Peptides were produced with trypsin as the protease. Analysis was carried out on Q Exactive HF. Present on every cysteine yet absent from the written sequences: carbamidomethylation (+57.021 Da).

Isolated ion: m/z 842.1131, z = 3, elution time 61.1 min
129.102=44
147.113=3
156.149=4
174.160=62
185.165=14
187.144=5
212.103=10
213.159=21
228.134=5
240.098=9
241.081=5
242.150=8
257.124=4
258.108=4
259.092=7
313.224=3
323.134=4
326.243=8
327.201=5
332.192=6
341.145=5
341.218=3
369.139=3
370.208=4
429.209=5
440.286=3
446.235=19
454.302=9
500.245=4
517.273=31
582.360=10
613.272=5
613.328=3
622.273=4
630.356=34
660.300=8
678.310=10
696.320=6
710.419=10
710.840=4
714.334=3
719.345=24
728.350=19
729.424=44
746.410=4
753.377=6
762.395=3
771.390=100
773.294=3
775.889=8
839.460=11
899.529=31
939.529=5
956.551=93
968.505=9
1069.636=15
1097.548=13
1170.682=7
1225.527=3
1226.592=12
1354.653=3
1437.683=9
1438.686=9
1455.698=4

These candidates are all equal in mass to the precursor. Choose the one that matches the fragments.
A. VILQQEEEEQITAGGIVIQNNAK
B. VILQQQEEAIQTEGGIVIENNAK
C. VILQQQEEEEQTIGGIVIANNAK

Candidate C. Matching the b and y ions to the spectrum gives 10 for A, 10 for B and 21 for C.

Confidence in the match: 99%
Assignments: 129.102: y1-18; 147.113: y1; 185.165: a2; 213.159: b2; 228.134: int. IGG; 240.098: int. QE-18; 241.081: int. EE-18; 242.150: int. LQ; 257.124: int. QQ; 258.108: int. QE; 259.092: int. EE; 326.243: b3; 327.201: int. GGIV; 332.192: y3; 341.218: int. IGGI; 370.208: int. LQQ; 429.209: y4-17; 446.235: y4; 454.302: b4; 500.245: y5-17; 517.273: y5; 582.360: b5; 613.328: y6-17; 630.356: y6; 710.419: b6; 729.424: y7; 771.390: y21(3+); 839.460: b7; 899.529: y9; 939.529: y10-17; 956.551: y10; 968.505: b8; 1069.636: y11; 1097.548: b9; 1170.682: y12; 1226.592: b10; 1354.653: b11; 1437.683: b12-18; 1438.686: b12-18 13C; 1455.698: b12